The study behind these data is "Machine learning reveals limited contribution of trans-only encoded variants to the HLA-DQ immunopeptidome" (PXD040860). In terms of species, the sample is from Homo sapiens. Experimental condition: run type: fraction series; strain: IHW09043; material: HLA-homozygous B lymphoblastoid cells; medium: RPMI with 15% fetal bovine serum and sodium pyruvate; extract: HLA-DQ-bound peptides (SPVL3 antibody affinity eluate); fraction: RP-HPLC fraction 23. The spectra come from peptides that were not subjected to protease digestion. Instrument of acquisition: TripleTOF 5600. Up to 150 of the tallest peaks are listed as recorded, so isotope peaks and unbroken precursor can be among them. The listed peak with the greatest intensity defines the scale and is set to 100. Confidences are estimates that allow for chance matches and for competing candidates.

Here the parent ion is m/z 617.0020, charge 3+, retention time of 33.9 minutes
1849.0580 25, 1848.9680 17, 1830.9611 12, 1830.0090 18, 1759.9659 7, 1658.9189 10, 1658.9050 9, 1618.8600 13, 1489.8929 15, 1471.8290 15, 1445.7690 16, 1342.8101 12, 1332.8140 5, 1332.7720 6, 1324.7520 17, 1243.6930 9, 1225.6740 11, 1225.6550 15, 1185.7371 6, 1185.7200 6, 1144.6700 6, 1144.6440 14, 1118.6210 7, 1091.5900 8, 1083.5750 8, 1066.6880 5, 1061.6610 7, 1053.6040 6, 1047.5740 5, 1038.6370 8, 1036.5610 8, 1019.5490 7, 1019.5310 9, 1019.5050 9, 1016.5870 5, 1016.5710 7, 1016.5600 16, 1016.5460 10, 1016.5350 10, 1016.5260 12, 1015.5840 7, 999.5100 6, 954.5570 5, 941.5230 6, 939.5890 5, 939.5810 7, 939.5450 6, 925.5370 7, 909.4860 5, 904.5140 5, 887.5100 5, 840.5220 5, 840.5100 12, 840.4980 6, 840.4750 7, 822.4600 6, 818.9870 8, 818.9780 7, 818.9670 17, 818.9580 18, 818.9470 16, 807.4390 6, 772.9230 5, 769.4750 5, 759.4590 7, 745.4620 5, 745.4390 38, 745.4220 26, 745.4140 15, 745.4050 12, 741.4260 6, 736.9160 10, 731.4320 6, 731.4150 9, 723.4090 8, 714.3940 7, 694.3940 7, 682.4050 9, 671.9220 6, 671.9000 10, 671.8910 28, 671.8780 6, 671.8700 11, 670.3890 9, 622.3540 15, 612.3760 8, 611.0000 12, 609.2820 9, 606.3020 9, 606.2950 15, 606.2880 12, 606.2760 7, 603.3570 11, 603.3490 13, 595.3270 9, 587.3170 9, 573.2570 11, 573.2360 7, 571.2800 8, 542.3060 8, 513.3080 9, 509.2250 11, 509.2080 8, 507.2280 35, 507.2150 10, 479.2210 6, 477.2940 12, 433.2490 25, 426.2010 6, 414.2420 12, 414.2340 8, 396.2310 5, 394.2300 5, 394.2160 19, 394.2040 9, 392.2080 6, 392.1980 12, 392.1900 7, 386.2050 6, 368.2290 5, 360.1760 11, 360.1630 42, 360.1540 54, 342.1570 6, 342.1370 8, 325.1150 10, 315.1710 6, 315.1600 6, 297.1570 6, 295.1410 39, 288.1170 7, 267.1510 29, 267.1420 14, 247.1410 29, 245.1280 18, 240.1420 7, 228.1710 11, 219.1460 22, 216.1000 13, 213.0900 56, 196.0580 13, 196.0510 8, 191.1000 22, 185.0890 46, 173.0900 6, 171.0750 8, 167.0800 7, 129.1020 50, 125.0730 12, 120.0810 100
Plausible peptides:
* DPFFVVKGEVQKAVNTA: 99%
Modifications: none
Mass error: +3.3 ppm
Matched intensity: 48%
Bonds covered: 13 of 16
Protein match: Syntaxin-6 (STX6, O43752)
Position in protein: 5-21
Neutral mass: 1847.984 Da
Residues whose order the peaks leave open: D1-P2, G8-E9, K12-A13
Ions assigned: Imm-F 120.0810, y2-H2O 173.0900, a2 185.0890, y2 191.1000, b2 213.0900, int(NT) 216.1000, int(FV-CO) 219.1460, int(VK) 228.1710, int(PF) 245.1280, int(FV) 247.1410, int(FF-CO) 267.1510, y3-NH3 288.1170, int(FF) 295.1410, int(KGE-H2O) 297.1570, int(KGE) 315.1710, b3-H2O 342.1370, b3 360.1540, y4-H2O 386.2050, int(PFF) 392.1980, int(FFV) 394.2160, int(VKGE) 414.2340, b4 507.2280, y6 603.3490, b5 606.2950, p-H2O³⁺ 611.0000, y12²⁺ 622.3540, y13²⁺ 671.8910, y7-NH3 714.3940, b13²⁺ 723.4090, y7 731.4150, y14-NH3²⁺ 736.9160, y14²⁺ 745.4220, b14²⁺ 772.9230, y15²⁺ 818.9580, y9-H2O 941.5230, y10-NH3 999.5100, y10 1016.5350, b9 1019.5310, b10 1118.6210, y11 1144.6440, y12-H2O 1225.6740, y12 1243.6930, y13-H2O 1324.7520, y13 1342.8101, b13 1445.7690, y14-H2O 1471.8290, y14 1489.8929, y15-H2O 1618.8600, b15 1658.9050, b16 1759.9659